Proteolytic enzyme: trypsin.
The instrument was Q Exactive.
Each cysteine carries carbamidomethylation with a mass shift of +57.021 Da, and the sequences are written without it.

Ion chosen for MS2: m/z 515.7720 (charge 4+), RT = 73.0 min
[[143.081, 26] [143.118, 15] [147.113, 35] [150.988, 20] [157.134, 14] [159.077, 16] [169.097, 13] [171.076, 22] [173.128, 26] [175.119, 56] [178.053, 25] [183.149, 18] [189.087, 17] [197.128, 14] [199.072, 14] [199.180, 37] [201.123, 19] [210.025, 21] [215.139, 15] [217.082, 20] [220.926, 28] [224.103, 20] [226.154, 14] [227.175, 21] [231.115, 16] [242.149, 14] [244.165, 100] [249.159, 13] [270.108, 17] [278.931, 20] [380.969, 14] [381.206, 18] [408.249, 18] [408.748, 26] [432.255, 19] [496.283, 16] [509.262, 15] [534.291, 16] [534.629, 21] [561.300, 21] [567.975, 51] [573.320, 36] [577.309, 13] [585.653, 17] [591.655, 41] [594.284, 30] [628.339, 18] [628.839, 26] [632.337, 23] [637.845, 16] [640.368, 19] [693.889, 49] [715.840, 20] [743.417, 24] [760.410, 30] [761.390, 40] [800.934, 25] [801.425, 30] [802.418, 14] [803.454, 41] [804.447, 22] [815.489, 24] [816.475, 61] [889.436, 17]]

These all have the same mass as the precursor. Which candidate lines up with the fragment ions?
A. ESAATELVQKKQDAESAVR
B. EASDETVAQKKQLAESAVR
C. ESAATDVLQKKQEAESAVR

C.

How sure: confident
Peak assignments:
mz,ion
175.119,y1 +R
432.255,y4 +SAV
561.300,y5 +E
632.337,y6 +A
889.436,y8 +QE
509.262,y9(2+) +K
573.320,y10(2+) +K
693.889,y12(2+) +LQ
743.417,y13(2+) +V
800.934,y14(2+) +D
534.291,y14(3+)
567.975,y15(3+) +T
591.655,y16(3+) +A
217.082,b2 +ES
628.339,y11-H2O(2+)
628.839,y11-NH3(2+)
199.072,b2-H2O
270.108,b3-H2O
577.309,b11-H2O(2+)
189.087,a2
534.629,y14(3+) M+1